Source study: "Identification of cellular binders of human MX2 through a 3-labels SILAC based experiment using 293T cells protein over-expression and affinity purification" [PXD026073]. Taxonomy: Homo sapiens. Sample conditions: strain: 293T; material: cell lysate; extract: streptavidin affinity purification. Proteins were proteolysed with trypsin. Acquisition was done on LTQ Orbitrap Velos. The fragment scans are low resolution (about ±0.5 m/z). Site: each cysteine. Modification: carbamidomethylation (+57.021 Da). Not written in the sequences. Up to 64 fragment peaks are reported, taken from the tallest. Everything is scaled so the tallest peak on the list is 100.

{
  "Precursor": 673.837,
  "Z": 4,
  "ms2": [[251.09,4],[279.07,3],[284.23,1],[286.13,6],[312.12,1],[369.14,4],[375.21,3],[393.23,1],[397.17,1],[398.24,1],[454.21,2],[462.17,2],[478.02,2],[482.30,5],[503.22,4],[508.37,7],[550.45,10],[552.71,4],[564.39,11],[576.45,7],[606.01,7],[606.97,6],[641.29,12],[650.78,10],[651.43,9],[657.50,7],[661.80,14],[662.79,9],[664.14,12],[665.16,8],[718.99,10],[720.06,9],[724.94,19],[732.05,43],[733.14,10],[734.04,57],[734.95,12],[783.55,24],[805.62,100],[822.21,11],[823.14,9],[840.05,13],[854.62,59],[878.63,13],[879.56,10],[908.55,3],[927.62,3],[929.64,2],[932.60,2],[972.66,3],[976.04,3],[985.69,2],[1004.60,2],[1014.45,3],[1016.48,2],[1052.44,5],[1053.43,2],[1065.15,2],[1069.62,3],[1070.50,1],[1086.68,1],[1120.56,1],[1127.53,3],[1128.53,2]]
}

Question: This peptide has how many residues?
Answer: The peptide has 22 residues.

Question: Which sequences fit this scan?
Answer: MFNQDIEK[Label:13C(6)15N(2)]LVEGEEVVR[Label:13C(6)15N(4)]ENETR[Label:13C(6)15N(4)], 99%

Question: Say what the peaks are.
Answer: a(2) = 251.09 | b(2) = 279.07 | y(2) = 286.13 | b(3) = 393.23 | b(4)-H2O = 503.22 | b(9)^2 = 564.39 | y(9)^2 = 576.45 | y(5)-NH3 or y(10)^2 = 641.29 | y(18)^3 or y(12)-H2O^2 = 724.94 | y(12)^2 = 734.04 | y(13)^2 = 783.55 | y(20)^3 = 805.62 | y(14)^2 = 840.05 | y(21)^3 = 854.62 | y(16)^2 = 972.66 | y(8)-H2O = 1004.60 | b(8) = 1014.45 | b(9) = 1127.53 | b(9) 13C = 1128.53

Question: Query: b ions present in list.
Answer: b2, b3, b8 and b9.